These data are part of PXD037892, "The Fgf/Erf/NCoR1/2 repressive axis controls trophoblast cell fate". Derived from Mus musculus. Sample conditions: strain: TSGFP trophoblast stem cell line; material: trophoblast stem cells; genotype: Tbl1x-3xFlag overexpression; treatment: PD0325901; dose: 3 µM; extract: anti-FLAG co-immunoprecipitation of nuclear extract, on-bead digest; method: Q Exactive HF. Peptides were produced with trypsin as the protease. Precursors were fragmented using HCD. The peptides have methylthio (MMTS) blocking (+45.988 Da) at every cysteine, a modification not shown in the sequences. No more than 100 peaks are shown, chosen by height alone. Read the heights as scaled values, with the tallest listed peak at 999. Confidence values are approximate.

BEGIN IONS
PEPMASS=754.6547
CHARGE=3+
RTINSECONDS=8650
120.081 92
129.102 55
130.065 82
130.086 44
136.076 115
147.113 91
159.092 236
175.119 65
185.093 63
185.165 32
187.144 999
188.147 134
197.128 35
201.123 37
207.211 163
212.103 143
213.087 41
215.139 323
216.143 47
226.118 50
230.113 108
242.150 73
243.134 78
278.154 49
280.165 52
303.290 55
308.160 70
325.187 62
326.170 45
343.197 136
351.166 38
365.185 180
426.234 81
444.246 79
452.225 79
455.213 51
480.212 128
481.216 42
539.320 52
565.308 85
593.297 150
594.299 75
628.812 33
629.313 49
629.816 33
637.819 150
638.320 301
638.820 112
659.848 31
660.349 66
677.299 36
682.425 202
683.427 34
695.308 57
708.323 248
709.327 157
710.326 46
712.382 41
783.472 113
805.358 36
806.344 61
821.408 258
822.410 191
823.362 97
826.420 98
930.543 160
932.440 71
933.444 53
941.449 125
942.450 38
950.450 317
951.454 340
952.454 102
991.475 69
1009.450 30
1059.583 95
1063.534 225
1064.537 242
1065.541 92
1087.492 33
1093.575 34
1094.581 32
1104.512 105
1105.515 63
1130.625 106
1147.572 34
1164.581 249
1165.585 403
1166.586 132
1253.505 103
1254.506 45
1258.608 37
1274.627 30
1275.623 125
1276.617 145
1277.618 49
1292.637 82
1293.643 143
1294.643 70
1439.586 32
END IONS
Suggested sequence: QNHESVQWCYDNFINYR, 99%
PTMs: only the fixed ones; Formula: C99H136N28O30S2; Error: +0.2 ppm; Share of listed intensity explained: 15%; Cleavages seen: 10 of 16; Observed mass: 2260.942 Da; Order taken from the database: Q1-V6, N15-Y16
Fragment annotation:
175.119  y1
452.225  y3
565.308  y4
712.382  y5
826.420  y6
941.449  y7
1104.512  y8
1253.505  y9
1439.586  y10
695.308  b6
823.362  b7
1009.450  b8
1087.492  y8-NH3
677.299  b6-H2O
805.358  b7-H2O
806.344  b7-NH3
120.081  F immonium
136.076  Y immonium
159.092  W immonium
942.450  y7+i
1105.515  y8+i
1254.506  y9+i
Likely interfering peptide: TLQTLEIDLDSMK/2 at m/z 753.89, with y1 147.113, b2 215.139, y2 278.154, b3 343.197, y3 365.185, b4 444.246, y4 480.212, y5 593.297, y6 708.323, y7 821.408, y8 950.450, y9 1063.534, y10 1164.581, y11 1292.637